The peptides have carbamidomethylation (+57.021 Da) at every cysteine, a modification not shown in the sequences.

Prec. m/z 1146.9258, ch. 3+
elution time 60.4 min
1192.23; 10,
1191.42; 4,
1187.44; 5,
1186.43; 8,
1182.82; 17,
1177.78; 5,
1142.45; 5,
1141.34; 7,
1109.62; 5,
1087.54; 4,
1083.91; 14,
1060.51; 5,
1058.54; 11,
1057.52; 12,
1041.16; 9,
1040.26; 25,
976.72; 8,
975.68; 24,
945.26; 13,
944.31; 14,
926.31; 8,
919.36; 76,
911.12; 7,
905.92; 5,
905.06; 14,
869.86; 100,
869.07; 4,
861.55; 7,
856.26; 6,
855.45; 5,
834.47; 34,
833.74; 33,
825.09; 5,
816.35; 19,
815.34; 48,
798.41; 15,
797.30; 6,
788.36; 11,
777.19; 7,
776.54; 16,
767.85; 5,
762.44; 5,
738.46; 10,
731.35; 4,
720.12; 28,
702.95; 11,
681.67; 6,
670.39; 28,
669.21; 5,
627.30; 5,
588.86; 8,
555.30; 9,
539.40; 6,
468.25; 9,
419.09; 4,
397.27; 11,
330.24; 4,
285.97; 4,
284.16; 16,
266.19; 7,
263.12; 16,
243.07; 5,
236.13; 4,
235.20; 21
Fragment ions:
| m/z | ion |
|---|---|
| 284.16 | y2 +HK |
| 397.27 | y3 +L |
| 468.25 | y4 +A |
| 555.30 | y5 +S |
| 815.34 | y7 +PY |
| 1057.52 | y9 +LE |
| 263.12 | b2 +YV |
| 1087.54 | b9 |
| 670.39 | b11^2 +HD |
| 720.12 | b12^2 +V |
| 776.54 | b13^2 +I |
| 833.74 | b14^2 +D |
| 869.86 | b15^2 +A |
| 919.36 | b16^2 +V |
| 975.68 | b17^2 +L |
| 1040.26 | b18^2 +E |
| 1083.91 | b19^2 +S |
| 266.19 | y2-H2O |
| 797.30 | y7-H2O |
| 798.41 | y7-NH3 |
| 944.31 | y8 or y17^2 |
| 816.35 | y7 13C |
Sequence: YVLNAEQIRHDVIDAVLESSELEPYSALHK
Probability: 99%
PTMs: none
Theoretical neutral mass: 3437.7467 Da
Bonds covered: 17 of 29
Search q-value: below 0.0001
Precursor neutral mass: 3437.756 Da

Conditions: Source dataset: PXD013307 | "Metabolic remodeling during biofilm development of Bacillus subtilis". In terms of species, the sample is from Bacillus subtilis subsp. subtilis NCIB 3610 = ATCC 6051 = DSM 10. The sample: strain: NCIB 3610; material: pellicle biofilm cells; time: 28 h. The enzyme used for digestion was trypsin. Fragmented using HCD. Fragment m/z values are accurate only to about 0.5.